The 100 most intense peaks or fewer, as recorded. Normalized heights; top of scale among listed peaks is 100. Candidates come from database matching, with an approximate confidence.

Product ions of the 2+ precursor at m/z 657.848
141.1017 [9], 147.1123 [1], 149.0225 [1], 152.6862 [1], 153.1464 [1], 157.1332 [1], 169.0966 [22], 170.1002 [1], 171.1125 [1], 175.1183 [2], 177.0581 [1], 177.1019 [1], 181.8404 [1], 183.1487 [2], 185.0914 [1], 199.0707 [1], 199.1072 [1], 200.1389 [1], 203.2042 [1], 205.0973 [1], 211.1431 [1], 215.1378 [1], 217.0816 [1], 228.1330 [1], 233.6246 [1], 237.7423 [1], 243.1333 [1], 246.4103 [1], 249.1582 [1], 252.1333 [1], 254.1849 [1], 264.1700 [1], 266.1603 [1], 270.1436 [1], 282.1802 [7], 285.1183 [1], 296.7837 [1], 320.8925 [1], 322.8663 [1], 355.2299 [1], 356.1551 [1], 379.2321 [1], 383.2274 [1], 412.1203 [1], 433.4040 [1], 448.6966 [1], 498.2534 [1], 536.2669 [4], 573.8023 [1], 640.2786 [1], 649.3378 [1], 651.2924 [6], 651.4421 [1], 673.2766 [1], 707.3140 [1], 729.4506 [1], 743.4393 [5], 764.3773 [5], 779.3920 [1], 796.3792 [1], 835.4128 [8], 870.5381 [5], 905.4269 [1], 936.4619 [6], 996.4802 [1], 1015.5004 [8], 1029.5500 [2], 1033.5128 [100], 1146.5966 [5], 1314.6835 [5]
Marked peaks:
y1 +K: 147.1123
y5: 536.2669
y6 +D: 651.2924
y7 +L: 764.3773
y8 +A: 835.4128
y9 +T: 936.4619
y10 +P: 1033.5128
y11 +I: 1146.5966
y11++: 573.8023
b2 +AP: 169.0966
b3 +I: 282.1802
b4 +P: 379.2321
y10-H2O: 1015.5004
b3-H2O: 264.1700
a2: 141.1017
a3: 254.1849
parent-NH3++: 649.3378
parent: 1314.6835
int(PT-CO): 171.1125
int(PI-CO): 183.1487
int(DT-H2O): 199.0707
int(PT): 199.1072
int(PI): 211.1431
int(DT): 217.0816
int(PTA-H2O): 252.1333
int(PTA): 270.1436
int(IPTA): 383.2274
int(PTALD): 498.2534
b2 iso1: 170.1002
Suggested sequence: APIPTALDTNSSK (prob. 99%)
Formula: C56H95N15O21
Calculated monoisotopic mass: 1313.6827 Da
Source protein: Galectin-3-binding protein (Lgals3bp, Q07797)
Species: Mus musculus

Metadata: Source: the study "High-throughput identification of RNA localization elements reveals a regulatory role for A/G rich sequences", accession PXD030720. Species: Mus musculus. The sample: material: RNA pull-down eluate from differentiated neuronal cell lysate; extract: desthiobiotinylated RNA affinity purification. The peptides come from proteins digested with trypsin. MS used: Q Exactive HF. Processing: isotope clusters collapsed and converted to charge 1; other peaks left as measured.